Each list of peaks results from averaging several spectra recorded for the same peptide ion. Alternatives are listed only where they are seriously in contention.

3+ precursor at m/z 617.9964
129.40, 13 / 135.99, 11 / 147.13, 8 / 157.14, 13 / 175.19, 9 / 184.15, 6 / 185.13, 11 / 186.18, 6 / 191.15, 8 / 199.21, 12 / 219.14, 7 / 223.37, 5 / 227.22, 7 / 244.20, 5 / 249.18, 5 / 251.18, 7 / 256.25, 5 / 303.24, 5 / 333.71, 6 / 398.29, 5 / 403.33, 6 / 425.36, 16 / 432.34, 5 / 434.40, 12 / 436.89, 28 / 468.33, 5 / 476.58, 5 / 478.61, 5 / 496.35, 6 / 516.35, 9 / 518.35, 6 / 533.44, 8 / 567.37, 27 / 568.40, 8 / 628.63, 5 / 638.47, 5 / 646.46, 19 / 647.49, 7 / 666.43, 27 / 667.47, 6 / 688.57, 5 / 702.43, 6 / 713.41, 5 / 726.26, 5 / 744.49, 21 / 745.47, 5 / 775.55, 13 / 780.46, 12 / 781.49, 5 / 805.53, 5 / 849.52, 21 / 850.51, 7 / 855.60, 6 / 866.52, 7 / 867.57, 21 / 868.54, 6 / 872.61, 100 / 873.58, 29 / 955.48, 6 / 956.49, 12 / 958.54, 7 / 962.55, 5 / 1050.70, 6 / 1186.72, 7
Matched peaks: 147.13 y1, 303.24 y2, 432.34 y3, 533.44 y4, 646.46 y5, 775.55 y6, 872.61 y7, 436.89 y7²⁺, 1186.72 y10, 251.18 b2, 496.35 b4, 567.37 b5, 666.43 b6, 333.71 b6²⁺, 780.46 b7, 867.57 b8, 434.40 b8²⁺, 516.35 y4-NH3, 855.60 y7-NH3, 425.36 b8-H2O²⁺, 962.55 b9-H2O, 468.33 a4, 638.47 a6, 568.40 b5+i, 647.49 y5+i, 667.47 b6+i, 781.49 b7+i, 868.54 b8+i, 873.58 y7+i
Matches:
* HLMNAVNSLPELTERK - 0.99
Modified residues: none
Calculated monoisotopic mass: 1850.9673 Da
Matched intensity: 61%
Cleavages seen: 13 of 15

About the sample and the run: The sample derives from Zea mays. Peptides were fragmented with HCD. Fragment m/z values are accurate only to about 0.5.